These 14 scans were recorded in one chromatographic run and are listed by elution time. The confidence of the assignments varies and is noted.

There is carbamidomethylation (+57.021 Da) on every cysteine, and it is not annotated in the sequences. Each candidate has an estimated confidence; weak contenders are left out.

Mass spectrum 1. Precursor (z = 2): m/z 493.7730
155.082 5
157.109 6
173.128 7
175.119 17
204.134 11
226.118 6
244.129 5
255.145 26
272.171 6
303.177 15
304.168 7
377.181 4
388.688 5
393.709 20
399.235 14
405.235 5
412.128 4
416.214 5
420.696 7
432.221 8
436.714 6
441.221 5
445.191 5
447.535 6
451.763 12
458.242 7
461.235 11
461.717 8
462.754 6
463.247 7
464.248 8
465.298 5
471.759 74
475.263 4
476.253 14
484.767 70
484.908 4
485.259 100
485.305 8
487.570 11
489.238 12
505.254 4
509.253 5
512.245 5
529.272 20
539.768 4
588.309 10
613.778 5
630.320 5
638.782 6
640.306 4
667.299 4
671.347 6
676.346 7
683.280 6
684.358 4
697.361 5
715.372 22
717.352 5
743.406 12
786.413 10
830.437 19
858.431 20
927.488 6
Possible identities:
1. RIEGTGTPR (firm, 99%)
Protein's organism: Toxoplasma gondii
Assignments:
- y1-H2O+, 157.109
- y1+, 175.119
- y2-NH3+, 255.145
- y2+, 272.171
- b3+, 399.235
- precursor-H2O++, 484.767
- precursor-NH3++, 485.259
- y6+, 588.309
- b7-H2O+, 697.361
- b7+, 715.372
- y7+, 717.352
- y8+, 830.437

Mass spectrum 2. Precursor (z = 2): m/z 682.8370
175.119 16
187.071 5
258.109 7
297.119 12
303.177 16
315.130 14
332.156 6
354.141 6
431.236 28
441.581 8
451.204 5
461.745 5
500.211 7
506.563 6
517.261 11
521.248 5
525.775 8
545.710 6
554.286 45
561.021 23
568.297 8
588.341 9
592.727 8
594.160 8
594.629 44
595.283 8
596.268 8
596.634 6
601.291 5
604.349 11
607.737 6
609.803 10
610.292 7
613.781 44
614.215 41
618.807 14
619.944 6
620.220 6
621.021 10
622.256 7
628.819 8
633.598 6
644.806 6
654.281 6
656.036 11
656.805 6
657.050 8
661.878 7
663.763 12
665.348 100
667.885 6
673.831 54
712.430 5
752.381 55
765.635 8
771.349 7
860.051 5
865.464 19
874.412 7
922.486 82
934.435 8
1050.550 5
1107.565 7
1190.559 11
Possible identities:
1. GAEGQGLSPHQQR (firm, 99%)
Protein's organism: Toxoplasma gondii
Assignments:
- y1+, 175.119
- internal EG, 187.071
- b3+, 258.109
- b4-H2O+, 297.119
- y2+, 303.177
- b4+, 315.130
- y3+, 431.236
- y8++, 461.745
- b6+, 500.211
- y9-NH3++, 517.261
- y9++, 525.775
- y10++, 554.286
- y4+, 568.297
- b7-H2O+, 595.283
- b7-NH3+, 596.268
- y11-H2O++, 609.803
- y11-NH3++, 610.292
- y11++, 618.807
- y5+, 665.348
- precursor-H2O++, 673.831
- y6+, 752.381
- y7+, 865.464
- y8+, 922.486
- b10+, 934.435
- y9+, 1050.550
- y10+, 1107.565
- b12+, 1190.559

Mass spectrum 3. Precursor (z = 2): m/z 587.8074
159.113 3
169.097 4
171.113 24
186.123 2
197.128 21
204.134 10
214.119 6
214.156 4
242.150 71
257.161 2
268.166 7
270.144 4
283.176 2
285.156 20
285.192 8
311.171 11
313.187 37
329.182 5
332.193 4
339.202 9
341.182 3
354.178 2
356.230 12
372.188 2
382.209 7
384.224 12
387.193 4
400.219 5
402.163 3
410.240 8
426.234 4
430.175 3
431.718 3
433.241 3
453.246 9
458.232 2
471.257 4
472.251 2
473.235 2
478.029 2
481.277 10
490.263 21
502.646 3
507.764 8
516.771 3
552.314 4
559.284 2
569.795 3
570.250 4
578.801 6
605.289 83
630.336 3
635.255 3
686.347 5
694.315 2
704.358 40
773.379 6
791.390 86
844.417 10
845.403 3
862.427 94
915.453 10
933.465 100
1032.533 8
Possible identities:
1. QLAAWDELTK (tentative, 55%)
2. anything else (tentative, 45%)
Assignments:
- a2+, 214.156
- b2+, 242.150
- a3+, 285.192
- b3+, 313.187
- a4+, 356.230
- b4+, 384.224
- y6-H2O++, 387.193
- y7++, 431.718
- y8-H2O++, 458.232
- precursor-H2O++, 578.801
- y6-H2O+, 773.379
- y6+, 791.390
- y7-H2O+, 844.417
- y7-NH3+, 845.403
- y7+, 862.427
- y8-H2O+, 915.453
- y8+, 933.465

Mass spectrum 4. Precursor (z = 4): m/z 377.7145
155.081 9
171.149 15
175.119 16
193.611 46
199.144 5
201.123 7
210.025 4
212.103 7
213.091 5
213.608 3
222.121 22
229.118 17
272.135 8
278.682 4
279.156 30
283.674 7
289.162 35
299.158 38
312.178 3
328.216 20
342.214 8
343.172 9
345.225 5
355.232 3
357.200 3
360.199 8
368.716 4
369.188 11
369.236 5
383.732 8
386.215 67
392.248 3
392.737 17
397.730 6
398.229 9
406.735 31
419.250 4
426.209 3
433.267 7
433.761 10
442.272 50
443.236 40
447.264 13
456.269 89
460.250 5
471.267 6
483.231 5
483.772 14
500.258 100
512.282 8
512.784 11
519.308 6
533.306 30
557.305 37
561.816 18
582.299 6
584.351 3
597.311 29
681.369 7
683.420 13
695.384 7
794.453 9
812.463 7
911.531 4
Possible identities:
1. RADKIVEVPGGPNR (firm, 99%)
Protein's organism: Toxoplasma gondii
Assignments:
- internal PG, 155.081
- y1+, 175.119
- y3++, 193.611
- internal VE-CO, 201.123
- internal PN, 212.103
- y4-NH3++, 213.608
- y4++, 222.121
- internal VE, 229.118
- y2-NH3+, 272.135
- b5-H2O++, 283.674
- y2+, 289.162
- y6++, 299.158
- b6++, 342.214
- b3+, 343.172
- y3-NH3+, 369.188
- y3+, 386.215
- b7-H2O++, 397.730
- b7++, 406.735
- y4-NH3+, 426.209
- y4+, 443.236
- b8-H2O++, 447.264
- b8++, 456.269
- b4+, 471.267
- y5-NH3+, 483.231
- y5+, 500.258
- b10++, 533.306
- b11++, 561.816
- b5+, 584.351
- y6+, 597.311
- b6+, 683.420
- b7-H2O+, 794.453
- b7+, 812.463
- b8+, 911.531

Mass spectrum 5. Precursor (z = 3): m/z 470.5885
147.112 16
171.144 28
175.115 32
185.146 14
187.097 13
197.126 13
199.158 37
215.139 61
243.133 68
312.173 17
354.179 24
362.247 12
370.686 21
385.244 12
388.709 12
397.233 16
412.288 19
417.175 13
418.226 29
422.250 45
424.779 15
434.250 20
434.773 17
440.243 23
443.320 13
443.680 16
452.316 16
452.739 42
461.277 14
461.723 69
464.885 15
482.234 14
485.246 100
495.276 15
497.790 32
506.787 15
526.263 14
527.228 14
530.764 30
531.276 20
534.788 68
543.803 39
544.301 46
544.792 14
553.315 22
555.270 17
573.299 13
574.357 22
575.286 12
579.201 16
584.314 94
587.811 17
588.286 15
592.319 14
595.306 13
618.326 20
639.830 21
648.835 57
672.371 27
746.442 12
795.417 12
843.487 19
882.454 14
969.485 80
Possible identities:
1. IEVVSSNQLQHR (firm, 99%)
Protein's organism: Toxoplasma gondii
Assignments:
- a2+, 215.139
- b2+, 243.133
- y2+, 312.173
- internal SSNQ, 417.175
- y3+, 440.243
- y8++, 485.246
- y9-NH3++, 526.263
- y9++, 534.788
- y4+, 553.315
- y10++, 584.314
- b11++, 618.326
- y11-H2O++, 639.830
- y11++, 648.835
- y6+, 795.417
- y7+, 882.454
- y8+, 969.485

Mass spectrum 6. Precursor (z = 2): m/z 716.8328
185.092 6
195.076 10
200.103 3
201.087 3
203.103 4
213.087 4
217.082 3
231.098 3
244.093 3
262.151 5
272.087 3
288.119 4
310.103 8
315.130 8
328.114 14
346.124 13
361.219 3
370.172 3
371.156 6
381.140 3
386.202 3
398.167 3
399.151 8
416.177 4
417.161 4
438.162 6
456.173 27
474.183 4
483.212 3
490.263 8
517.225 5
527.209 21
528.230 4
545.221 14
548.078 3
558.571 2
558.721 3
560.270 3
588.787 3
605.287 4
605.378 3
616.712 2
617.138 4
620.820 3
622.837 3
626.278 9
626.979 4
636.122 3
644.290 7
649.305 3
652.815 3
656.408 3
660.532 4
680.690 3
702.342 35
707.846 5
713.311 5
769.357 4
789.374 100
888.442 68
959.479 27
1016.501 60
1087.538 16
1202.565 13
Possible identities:
1. ETDAGAVSPDEVSR (firm, 99%)
Protein's organism: Toxoplasma gondii
Assignments:
- internal SP, 185.092
- internal AGA, 200.103
- a2+, 203.103
- b2-H2O+, 213.087
- internal TD, 217.082
- b2+, 231.098
- internal DAG, 244.093
- y2+, 262.151
- internal TDA, 288.119
- internal DAGA, 315.130
- b3-H2O+, 328.114
- b3+, 346.124
- y3+, 361.219
- b4-H2O+, 399.151
- b4+, 417.161
- b5-H2O+, 456.173
- b5+, 474.183
- y4+, 490.263
- a6+, 517.225
- b6-H2O+, 527.209
- internal PDEVS, 528.230
- b6+, 545.221
- y5+, 605.287
- b7-H2O+, 626.278
- b7+, 644.290
- y6+, 702.342
- b8-H2O+, 713.311
- y7+, 789.374
- y8+, 888.442
- y9+, 959.479
- y10+, 1016.501
- y11+, 1087.538
- y12+, 1202.565

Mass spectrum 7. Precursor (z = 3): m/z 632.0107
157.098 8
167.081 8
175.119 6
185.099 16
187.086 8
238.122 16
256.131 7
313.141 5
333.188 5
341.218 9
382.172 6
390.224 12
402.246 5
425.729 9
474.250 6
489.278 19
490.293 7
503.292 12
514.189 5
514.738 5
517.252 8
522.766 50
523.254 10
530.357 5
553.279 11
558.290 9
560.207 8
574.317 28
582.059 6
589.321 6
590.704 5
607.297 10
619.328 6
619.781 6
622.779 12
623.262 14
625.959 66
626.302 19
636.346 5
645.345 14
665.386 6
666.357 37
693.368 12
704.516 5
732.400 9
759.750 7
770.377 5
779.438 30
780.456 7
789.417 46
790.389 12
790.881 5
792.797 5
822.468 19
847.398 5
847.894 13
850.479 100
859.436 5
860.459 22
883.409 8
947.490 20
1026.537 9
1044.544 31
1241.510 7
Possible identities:
1. RPSPDLLAPSAGSAATVQR (firm, 99%)
Protein's organism: Toxoplasma gondii
Assignments:
- y1+, 175.119
- internal APS, 256.131
- b7++, 390.224
- y3+, 402.246
- y10++, 474.250
- y4+, 503.292
- b5+, 553.279
- y12++, 558.290
- b6+, 666.357
- y7+, 732.400
- b7+, 779.438
- y8+, 789.417
- b8+, 850.479
- y9+, 860.459
- y10+, 947.490
- y11-H2O+, 1026.537
- y11+, 1044.544

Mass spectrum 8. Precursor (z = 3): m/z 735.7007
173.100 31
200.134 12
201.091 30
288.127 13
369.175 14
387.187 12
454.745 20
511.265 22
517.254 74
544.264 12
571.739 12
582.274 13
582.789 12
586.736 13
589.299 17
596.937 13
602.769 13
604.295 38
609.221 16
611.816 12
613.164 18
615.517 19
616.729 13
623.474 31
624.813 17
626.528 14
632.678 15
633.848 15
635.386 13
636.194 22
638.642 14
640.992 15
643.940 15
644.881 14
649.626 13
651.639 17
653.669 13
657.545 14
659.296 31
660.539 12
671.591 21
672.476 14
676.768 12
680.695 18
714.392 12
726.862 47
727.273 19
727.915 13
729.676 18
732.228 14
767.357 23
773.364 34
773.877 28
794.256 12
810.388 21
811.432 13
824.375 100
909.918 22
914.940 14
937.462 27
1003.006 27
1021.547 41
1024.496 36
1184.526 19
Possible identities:
1. AESVAKPAGPICSLGYSPGSEK (firm, 99%)
Protein's organism: Toxoplasma gondii
Assignments:
- b4-H2O+, 369.175
- b4+, 387.187
- b10++, 454.745
- b12-NH3++, 582.789
- y6+, 604.295
- y7+, 767.357
- y16++, 810.388
- b9+, 811.432
- y8+, 824.375
- y9+, 937.462
- y20++, 1003.006
- y10+, 1024.496
- y11+, 1184.526

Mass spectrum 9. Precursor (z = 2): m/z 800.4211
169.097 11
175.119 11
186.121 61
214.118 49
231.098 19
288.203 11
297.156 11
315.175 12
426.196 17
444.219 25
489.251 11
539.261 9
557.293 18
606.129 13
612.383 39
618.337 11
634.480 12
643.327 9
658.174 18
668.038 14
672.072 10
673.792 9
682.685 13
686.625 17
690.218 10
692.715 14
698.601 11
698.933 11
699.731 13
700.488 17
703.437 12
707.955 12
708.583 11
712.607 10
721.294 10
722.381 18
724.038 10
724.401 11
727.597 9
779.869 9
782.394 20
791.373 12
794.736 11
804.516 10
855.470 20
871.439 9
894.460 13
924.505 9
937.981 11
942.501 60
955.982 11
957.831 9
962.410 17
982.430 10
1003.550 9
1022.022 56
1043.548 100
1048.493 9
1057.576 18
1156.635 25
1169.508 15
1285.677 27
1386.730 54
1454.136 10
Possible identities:
1. NVTEITSNEPNLLR (firm, 99%)
Protein's organism: Toxoplasma gondii
Assignments:
- y1+, 175.119
- a2+, 186.121
- b2+, 214.118
- internal TE, 231.098
- y2+, 288.203
- b3-H2O+, 297.156
- b4-H2O+, 426.196
- b5+, 557.293
- y5+, 612.383
- y6-NH3+, 724.401
- y7+, 855.470
- y8+, 942.501
- y9+, 1043.548
- y10+, 1156.635
- y11+, 1285.677
- y12+, 1386.730

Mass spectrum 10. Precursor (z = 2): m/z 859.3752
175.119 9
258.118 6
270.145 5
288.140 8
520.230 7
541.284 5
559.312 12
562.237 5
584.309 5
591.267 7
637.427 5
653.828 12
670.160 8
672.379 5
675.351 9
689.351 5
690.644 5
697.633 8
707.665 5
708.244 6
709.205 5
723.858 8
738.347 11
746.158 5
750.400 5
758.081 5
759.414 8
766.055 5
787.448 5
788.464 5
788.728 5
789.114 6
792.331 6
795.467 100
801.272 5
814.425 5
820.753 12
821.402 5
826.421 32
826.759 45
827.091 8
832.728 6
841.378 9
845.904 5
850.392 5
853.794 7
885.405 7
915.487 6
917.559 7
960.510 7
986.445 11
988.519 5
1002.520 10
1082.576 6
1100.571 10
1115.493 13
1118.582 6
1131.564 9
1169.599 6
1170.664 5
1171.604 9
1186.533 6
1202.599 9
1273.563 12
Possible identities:
1. GLNCSAETFFACQGR (good, 90%)
Protein's organism: Toxoplasma gondii
Assignments:
- y1+, 175.119
- y4+, 520.230
- y5+, 591.267
- y7+, 885.405
- y8+, 986.445
- y9+, 1115.493
- y10+, 1186.533
- y11+, 1273.563

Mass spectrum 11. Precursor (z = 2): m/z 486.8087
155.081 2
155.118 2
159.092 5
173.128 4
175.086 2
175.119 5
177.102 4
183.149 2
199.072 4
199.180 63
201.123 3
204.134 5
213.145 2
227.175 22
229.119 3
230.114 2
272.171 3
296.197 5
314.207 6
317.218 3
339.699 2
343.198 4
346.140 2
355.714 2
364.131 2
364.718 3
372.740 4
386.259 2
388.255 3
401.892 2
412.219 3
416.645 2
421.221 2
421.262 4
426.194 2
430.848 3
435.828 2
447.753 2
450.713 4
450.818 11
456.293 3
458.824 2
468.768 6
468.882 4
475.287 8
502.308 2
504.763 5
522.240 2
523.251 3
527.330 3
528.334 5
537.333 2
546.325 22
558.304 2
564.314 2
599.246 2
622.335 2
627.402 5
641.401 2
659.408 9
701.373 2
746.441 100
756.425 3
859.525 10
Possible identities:
1. LLSLASALGK (firm, 99%)
Protein's organism: Toxoplasma gondii
Assignments:
- internal LS-CO, 173.128
- a2+, 199.180
- internal LS, 201.123
- y2+, 204.134
- b2+, 227.175
- internal ASA, 230.114
- b3-H2O+, 296.197
- b3+, 314.207
- y3+, 317.218
- internal LASA, 343.198
- y8-H2O++, 364.718
- y4+, 388.255
- y9-H2O++, 421.262
- y5+, 475.287
- y6+, 546.325
- y7-H2O+, 641.401
- y7+, 659.408
- y8+, 746.441
- y9+, 859.525

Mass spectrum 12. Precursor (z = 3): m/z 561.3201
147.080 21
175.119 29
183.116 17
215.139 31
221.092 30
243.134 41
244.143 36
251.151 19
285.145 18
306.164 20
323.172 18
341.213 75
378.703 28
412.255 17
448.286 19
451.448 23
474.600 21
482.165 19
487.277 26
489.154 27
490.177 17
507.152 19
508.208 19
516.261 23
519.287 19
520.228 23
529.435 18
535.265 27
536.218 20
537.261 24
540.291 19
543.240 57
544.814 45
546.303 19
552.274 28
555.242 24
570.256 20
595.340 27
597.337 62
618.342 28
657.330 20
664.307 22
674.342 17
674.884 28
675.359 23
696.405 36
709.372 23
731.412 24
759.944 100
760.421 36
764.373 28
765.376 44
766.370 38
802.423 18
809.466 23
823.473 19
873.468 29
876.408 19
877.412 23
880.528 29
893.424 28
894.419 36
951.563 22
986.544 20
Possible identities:
1. YGLLFHAALVGQAPPK (firm, 99%)
Protein's organism: Toxoplasma gondii
Assignments:
- b2+, 221.092
- y4+, 412.255
- y11++, 544.814
- y6+, 597.337
- y12++, 618.342
- y13++, 674.884
- y7+, 696.405
- y15++, 759.944
- b7+, 802.423
- b8+, 873.468
- y9+, 880.528
- y10+, 951.563
- b9+, 986.544

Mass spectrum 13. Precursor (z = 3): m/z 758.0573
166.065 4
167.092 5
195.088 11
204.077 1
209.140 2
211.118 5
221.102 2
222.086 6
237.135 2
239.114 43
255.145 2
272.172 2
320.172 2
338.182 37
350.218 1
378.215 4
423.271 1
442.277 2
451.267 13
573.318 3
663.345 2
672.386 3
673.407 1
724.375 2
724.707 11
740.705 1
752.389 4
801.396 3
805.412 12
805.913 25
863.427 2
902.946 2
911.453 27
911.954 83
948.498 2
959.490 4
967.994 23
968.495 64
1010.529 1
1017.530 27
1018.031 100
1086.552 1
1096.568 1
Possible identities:
1. THVLPDGSRDVFFEVMGLPR (good, 90%)
Protein's organism: Toxoplasma gondii
Assignments:
- a2+, 211.118
- b2-H2O+, 221.102
- b2+, 239.114
- y2-NH3+, 255.145
- y2+, 272.172
- b3-H2O+, 320.172
- b3+, 338.182
- internal HVL, 350.218
- a4+, 423.271
- y4+, 442.277
- b4+, 451.267
- y5+, 573.318
- b6+, 663.345
- y6+, 672.386
- y12-H2O++, 724.375
- precursor-NH3+++, 752.389
- y14++, 805.412
- y16-NH3++, 902.946
- y16++, 911.453
- y8+, 948.498
- y17++, 967.994
- y18++, 1017.530

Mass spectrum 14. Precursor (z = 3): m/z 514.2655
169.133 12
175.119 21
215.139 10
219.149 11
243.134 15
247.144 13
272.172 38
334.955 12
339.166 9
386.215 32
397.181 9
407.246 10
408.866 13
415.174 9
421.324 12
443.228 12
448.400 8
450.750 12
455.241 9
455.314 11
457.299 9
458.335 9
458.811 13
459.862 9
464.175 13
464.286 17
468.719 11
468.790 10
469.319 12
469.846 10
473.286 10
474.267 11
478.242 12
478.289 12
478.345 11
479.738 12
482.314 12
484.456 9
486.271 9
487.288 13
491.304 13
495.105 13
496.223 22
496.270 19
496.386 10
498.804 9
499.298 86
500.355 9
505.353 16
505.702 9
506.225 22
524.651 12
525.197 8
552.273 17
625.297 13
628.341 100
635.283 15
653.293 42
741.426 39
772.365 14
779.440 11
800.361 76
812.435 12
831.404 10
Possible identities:
1. DDKFFFLELNPR (firm, 99%)
Protein's organism: Toxoplasma gondii
Assignments:
- y1+, 175.119
- internal LE-CO, 215.139
- internal LE, 243.134
- y2+, 272.172
- y3+, 386.215
- y4+, 499.298
- b4+, 506.225
- a5+, 625.297
- y5+, 628.341
- b5-H2O+, 635.283
- b5+, 653.293
- y6+, 741.426
- a6+, 772.365
- b6+, 800.361

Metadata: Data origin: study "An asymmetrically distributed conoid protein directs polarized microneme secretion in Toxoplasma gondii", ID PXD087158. This one is from Toxoplasma gondii ME49. Experimental condition: extract: streptavidin enrichment of biotinylated proteins, in-gel tryptic digest. The peptides result from digestion with trypsin.